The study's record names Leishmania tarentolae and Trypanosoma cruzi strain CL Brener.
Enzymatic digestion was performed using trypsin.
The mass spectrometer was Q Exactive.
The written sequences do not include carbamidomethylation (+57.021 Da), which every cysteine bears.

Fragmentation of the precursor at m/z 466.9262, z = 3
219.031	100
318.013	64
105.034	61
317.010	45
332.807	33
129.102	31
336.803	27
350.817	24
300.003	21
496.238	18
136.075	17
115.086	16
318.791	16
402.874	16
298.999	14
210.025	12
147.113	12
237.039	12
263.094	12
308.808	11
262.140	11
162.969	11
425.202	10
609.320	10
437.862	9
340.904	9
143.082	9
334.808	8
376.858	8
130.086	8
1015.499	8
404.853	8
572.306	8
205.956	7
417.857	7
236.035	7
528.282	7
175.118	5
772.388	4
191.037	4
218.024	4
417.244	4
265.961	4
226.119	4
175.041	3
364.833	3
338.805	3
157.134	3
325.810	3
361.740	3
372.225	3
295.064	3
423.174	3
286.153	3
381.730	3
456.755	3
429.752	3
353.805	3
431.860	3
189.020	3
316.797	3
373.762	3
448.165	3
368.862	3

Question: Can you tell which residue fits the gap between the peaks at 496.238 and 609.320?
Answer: Subtraction gives 113.082, which matches the residue mass of leucine or isoleucine (L/I) (113.084).

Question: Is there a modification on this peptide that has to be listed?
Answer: No, none.

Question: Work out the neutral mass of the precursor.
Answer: Applying (m/z − 1.00728) × 3 yields 1397.757 Da.

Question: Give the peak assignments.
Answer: 147.113 is y1 +K, 262.140 is y2 +D, 425.202 is y3 +Y, 496.238 is y4 +A, 609.320 is y5 +L, 772.388 is y6 +Y, 572.306 is y9++ +KDK, 143.082 is b2 +AA, 129.102 is y1-H2O, 130.086 is y1-NH3, 115.086 is a2, 136.075 is immonium Y

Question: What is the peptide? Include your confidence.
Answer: AALKDKYLAYDK
Certainty: high

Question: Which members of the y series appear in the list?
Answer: y1, y2, y3, y4, y5, y6 and y9.

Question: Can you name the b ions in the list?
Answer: b2.

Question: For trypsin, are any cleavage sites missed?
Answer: 2 found, after K4 and K6.